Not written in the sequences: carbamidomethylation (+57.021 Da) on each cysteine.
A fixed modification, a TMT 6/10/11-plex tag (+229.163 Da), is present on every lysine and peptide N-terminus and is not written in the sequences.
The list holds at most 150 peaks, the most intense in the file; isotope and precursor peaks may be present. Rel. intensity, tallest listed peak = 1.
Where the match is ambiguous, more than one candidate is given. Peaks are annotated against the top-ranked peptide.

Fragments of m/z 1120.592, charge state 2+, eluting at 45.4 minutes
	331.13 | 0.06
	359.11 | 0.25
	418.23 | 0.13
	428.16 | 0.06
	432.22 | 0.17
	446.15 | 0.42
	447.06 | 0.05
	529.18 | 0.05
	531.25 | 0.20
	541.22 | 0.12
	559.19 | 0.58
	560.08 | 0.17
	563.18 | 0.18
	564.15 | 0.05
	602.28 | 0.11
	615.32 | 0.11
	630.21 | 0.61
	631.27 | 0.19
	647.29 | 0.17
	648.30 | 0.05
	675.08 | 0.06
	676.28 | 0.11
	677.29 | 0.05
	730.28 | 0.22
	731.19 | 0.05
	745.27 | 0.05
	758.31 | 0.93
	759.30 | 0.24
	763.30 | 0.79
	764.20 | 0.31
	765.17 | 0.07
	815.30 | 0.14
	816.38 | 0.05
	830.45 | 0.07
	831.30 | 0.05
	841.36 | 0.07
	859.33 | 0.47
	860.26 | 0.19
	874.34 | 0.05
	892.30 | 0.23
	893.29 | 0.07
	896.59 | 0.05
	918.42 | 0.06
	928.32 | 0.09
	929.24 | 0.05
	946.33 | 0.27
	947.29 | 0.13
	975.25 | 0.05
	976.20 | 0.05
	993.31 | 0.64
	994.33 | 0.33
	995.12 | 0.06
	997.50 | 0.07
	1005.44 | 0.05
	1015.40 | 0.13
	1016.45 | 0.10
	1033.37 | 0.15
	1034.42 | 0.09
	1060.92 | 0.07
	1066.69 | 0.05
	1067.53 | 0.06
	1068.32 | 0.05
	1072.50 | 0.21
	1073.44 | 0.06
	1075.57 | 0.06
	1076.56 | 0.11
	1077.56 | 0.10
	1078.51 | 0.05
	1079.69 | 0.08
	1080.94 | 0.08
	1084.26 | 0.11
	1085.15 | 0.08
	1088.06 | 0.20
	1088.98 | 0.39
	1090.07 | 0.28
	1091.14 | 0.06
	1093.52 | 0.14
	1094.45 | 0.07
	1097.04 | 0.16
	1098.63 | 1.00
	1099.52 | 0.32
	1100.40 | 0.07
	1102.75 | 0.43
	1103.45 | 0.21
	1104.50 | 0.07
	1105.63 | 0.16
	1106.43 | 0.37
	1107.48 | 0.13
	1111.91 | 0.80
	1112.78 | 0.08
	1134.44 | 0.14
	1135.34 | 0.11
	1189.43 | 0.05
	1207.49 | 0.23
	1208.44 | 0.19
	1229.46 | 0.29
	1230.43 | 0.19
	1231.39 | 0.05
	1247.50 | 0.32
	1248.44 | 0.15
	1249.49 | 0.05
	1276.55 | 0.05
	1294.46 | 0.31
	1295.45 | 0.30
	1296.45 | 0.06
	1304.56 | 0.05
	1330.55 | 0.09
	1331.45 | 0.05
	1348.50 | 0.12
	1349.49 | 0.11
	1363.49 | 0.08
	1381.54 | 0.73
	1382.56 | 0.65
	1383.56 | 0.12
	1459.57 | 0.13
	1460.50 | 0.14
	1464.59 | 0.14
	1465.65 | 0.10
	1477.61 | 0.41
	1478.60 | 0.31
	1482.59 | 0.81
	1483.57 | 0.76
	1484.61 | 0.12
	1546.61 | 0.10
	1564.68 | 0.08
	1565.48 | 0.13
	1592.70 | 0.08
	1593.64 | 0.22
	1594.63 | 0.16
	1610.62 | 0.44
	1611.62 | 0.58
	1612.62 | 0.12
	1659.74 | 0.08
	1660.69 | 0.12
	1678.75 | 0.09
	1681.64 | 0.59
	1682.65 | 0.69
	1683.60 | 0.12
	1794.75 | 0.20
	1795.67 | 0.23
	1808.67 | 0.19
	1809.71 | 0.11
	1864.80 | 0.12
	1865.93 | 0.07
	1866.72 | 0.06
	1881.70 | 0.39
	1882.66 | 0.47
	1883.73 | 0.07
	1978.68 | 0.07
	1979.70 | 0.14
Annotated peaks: 758.31 is b5; 1482.59 is y14; 1111.91 is precursor-H2O 2+; 763.30 is y7; 1483.57 is y14 M+1; 1381.54 is y13; 1682.65 is y16 M+1; 1382.56 is y13 M+1; 993.31 is y9; 630.21 is b4; 1681.64 is y16; 559.19 is b3; 1882.66 is y18 M+1; 859.33 is b6; 1610.62 is y15; 446.15 is b2; 1477.61 is b12; 1881.70 is y18; 1106.43 is y10; 994.33 is y9 M+1; 1247.50 is b10; 1294.46 is y12; 1478.60 is b12 M+1; 764.20 is y7 M+1; 1295.45 is y12 M+1; 1229.46 is b10-H2O; 946.33 is b7; 359.11 is b1; 759.30 is b5 M+1; 1207.49 is y11; 892.30 is y8; 1795.67 is y17 M+1; 730.28 is a5; 1593.64 is y15-NH3; 531.25 is a3; 1794.75 is y17; 1230.43 is b10-H2O M+1; 860.26 is b6 M+1; 631.27 is b4 M+1; 1808.67 is b15; 1208.44 is y11 M+1; 563.18 is y5; 560.08 is b3 M+1; 432.22 is y4; 1594.63 is y15-NH3 M+1; 1033.37 is b8; 1248.44 is b10 M+1; 1460.50 is b12-NH3; 1134.44 is b9; 1464.59 is y14-H2O; 1459.57 is b12-H2O; 1015.40 is b8-H2O; 947.29 is b7 M+1; 418.23 is a2; 1107.48 is y10 M+1; 1348.50 is b11; 541.22 is b3-H2O; 1864.80 is y18-NH3; 1660.69 is b14-NH3; 1809.71 is b15 M+1; 676.28 is y6; 1135.34 is b9 M+1; 1349.49 is b11 M+1; 602.28 is a4; 1465.65 is y14-H2O M+1; 1546.61 is b13-H2O; 1034.42 is b8 M+1; 928.32 is b7-H2O; 1330.55 is b11-H2O; 1564.68 is b13; 1592.70 is y15-H2O; 1659.74 is b14-H2O; 1363.49 is y13-H2O; 893.29 is y8 M+1; 841.36 is b6-H2O; 331.13 is a1; 428.16 is b2-H2O; 918.42 is a7; 975.25 is y9-H2O; 874.34 is y8-H2O; 447.06 is b2 M+1; 1276.55 is y12-H2O; 745.27 is y7-H2O; 1005.44 is a8; 677.29 is y6 M+1; 1189.43 is y11-H2O; 564.15 is y5 M+1
Match: ESLAQTSSTITESLMGISR
Probability correct: 99%
PTMs: only the fixed ones
Chemical formula: C90[13C]4H163N24[15N]O35S
Calculated monoisotopic mass: 2239.1569 Da
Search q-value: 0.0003
Organism: Homo sapiens
Precursor neutral mass: 2239.169 Da

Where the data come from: The sample derives from Homo sapiens. Experimental condition: material: cultured cells (cell lysate); medium: RPMI with 10% FBS. The sample was digested using trypsin. Tandem mass spectra were obtained on Orbitrap Fusion Lumos by means of CID fragmentation. The fragment scans are low resolution (about ±0.5 m/z).